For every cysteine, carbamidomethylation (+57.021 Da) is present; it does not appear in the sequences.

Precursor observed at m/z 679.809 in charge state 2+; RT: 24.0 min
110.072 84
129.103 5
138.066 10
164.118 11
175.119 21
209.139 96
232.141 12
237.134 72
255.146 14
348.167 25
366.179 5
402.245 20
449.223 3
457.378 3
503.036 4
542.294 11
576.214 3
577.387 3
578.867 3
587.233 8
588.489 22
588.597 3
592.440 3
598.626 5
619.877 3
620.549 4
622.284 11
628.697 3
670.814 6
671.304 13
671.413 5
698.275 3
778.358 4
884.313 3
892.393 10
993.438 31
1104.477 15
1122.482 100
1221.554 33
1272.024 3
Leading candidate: no confident match
Precursor neutral mass: 1357.603 Da

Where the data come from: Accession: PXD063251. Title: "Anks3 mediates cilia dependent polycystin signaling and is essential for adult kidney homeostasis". Taxon: Mus musculus. Anti-Anks3 immunoprecipitation with Protein G magnetic beads; SDS-PAGE, 75 kDa band excised, in-gel reduction, alkylation and trypsin digestion; nanoACQUITY C18 nanoLC, Orbitrap HCD MS/MS, label-free quantitation, triplicate injections. Sample details: strain: Pkd1 flox/flox; Pax8rtTA; TetOCre; material: primary kidney cell culture; extract: anti-Anks3 immunoprecipitate, 75 kDa gel band. Protein digestion was performed with trypsin. Measurements were performed with Q Exactive Plus as the instrument.